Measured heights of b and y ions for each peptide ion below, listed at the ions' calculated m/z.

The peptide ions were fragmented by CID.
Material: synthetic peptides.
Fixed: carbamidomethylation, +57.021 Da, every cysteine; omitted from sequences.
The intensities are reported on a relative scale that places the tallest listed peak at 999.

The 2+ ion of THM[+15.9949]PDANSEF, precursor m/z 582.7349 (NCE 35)
166.0863	40	y1
239.1139	30	b2
295.1288	50	y2
382.1609	80	y3
386.1493	90	b3
392.1581	40	b7²⁺
435.6742	60	b8²⁺
483.2020	40	b4
496.2038	70	y4
500.1955	999	b9²⁺
567.2409	50	y5
598.2290	70	b5
669.2661	150	b6
779.3206	60	y7
783.3090	260	b7
870.3411	220	b8
926.3560	20	y8
999.3836	390	b9

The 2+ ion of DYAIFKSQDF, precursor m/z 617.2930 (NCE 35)
279.0975	220	b2
281.1132	70	y2
350.1347	519	b3
409.1718	10	y3
442.7292	20	y7²⁺
463.2187	390	b4
478.2478	40	y8²⁺
496.2038	70	y4
534.7535	140	b9²⁺
559.7795	40	y9²⁺
610.2871	20	b5
624.2988	160	y5
738.3821	50	b6
771.3672	999	y6
825.4141	30	b7
884.4512	270	y7
953.4727	130	b8
955.4883	240	y8
1068.4996	130	b9

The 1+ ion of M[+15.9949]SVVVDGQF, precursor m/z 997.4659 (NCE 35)
334.1431	60	b3
351.1663	20	y3
433.2115	150	b4
466.1932	40	y4
532.2800	230	b5
565.2617	290	y5
647.3069	290	b6
664.3301	80	y6
704.3284	80	b7
832.3869	999	b8
850.4305	10	y8

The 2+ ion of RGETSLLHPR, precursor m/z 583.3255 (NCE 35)
175.1190	70	y1
214.1299	30	b2
266.1297	10	b5²⁺
272.1717	260	y2
343.1725	150	b3
361.7190	10	y6²⁺
409.2306	120	y3
444.2201	30	b4
447.7432	130	b8²⁺
496.2696	60	b9²⁺
505.2749	150	y9²⁺
522.3147	100	y4
531.2521	40	b5
635.3987	70	y5
644.3362	90	b6
722.4308	100	y6
757.4203	430	b7
823.4785	340	y7
894.4792	999	b8
952.5211	90	y8
991.5320	120	b9
1009.5425	470	y9

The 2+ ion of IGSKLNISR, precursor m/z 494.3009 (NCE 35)
171.1128	40	b2
175.1190	110	y1
245.1426	30	y4²⁺
258.1448	20	b3
262.1510	110	y2
365.7321	250	y6²⁺
375.2350	110	y3
386.2398	100	b4
409.2481	509	y7²⁺
437.7589	999	y8²⁺
489.2780	290	y4
499.3239	40	b5
602.3621	999	y5
613.3668	50	b6
726.4509	50	b7
730.4570	100	y6
813.4828	40	b8
817.4890	90	y7
874.5105	90	y8

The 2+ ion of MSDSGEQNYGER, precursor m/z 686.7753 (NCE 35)
219.0798	53	b2
304.1616	53	y2
334.1067	160	b3
361.1830	693	y3
421.1388	200	b4
476.7096	67	y8²⁺
478.1602	80	b5
520.2256	107	y9²⁺
524.2463	533	y4
577.7391	400	y10²⁺
607.2028	266	b6
621.2551	453	y11²⁺
638.2892	893	y5
735.2614	240	b7
766.3478	999	y6
849.3043	173	b8
895.3904	426	y7
952.4119	879	y8
1012.3677	306	b9
1039.4440	719	y9
1069.3892	53	b10
1154.4708	466	y10
1198.4318	173	b11
1241.5029	213	y11

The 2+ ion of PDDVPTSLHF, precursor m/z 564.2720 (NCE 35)
166.0863	20	y1
213.0870	50	b2
303.1452	60	y2
328.1139	330	b3
400.7187	70	y7²⁺
416.2292	20	y3
427.1823	380	b4
458.2322	10	y8²⁺
481.7325	180	b9²⁺
503.2613	30	y4
524.2351	20	b5
604.3090	30	y5
701.3617	999	y6
800.4301	190	y7
825.3989	40	b8
915.4570	100	y8
962.4578	20	b9
1030.4840	40	y9

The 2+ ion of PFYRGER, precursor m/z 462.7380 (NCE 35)
175.1190	709	y1
245.1284	260	b2
259.1457	20	y4²⁺
282.6501	20	b4²⁺
304.1616	60	y2
311.1608	30	b5²⁺
340.6774	170	y5²⁺
361.1830	310	y3
375.6821	70	b6²⁺
408.1918	70	b3
414.2116	170	y6²⁺
517.2841	60	y4
564.2929	170	b4
621.3143	140	b5
680.3475	100	y5
750.3569	999	b6
827.4158	20	y6

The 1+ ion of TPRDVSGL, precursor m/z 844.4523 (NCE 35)
276.1554	20	y3
355.2088	60	b3
470.2358	180	b4
569.3042	40	b5
646.3519	999	y6
656.3362	70	b6
713.3577	160	b7
743.4046	150	y7

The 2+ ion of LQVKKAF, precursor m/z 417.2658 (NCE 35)
166.0863	270	y1
235.1603	30	b4²⁺
237.1234	80	y2
242.1499	519	b2
299.2078	30	b5²⁺
334.7263	180	b6²⁺
341.2183	90	b3
360.7238	190	y6²⁺
365.2183	100	y3
493.3133	240	y4
592.3817	999	y5
597.4083	110	b5
668.4454	170	b6
720.4403	30	y6